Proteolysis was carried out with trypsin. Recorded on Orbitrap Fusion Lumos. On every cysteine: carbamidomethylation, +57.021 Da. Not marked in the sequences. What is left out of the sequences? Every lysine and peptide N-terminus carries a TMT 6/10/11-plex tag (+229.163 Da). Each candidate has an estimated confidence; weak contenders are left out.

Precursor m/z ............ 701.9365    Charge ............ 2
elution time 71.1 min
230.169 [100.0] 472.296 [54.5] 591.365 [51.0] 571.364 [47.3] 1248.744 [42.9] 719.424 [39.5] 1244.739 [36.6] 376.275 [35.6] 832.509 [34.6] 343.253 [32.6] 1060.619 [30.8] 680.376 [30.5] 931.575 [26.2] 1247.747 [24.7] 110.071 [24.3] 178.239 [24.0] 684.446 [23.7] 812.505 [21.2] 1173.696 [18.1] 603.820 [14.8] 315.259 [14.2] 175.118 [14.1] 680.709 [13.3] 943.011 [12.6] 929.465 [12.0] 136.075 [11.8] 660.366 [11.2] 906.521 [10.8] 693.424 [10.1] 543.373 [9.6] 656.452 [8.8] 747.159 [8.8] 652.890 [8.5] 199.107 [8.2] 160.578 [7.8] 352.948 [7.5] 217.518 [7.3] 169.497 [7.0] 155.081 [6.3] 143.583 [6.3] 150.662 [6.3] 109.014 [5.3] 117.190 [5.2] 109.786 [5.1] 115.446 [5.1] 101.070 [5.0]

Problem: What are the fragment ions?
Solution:
* 376.275 = y1
* 591.365 = y3
* 719.424 = y4
* 832.509 = y5
* 931.575 = y6
* 1060.619 = y7
* 343.253 = b1
* 472.296 = b2
* 571.364 = b3
* 684.446 = b4
* 812.505 = b5
* 315.259 = a1
* 543.373 = a3
* 656.452 = a4
* 693.424 = precursor-NH3++
* 101.070 = immonium Q
* 230.169 = cleaved tag

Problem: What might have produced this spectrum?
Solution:
#1 LEVIQSQK: 0.99

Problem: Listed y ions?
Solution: y1, y3, y4, y5, y6 and y7.

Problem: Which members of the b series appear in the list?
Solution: b1, b2, b3, b4 and b5.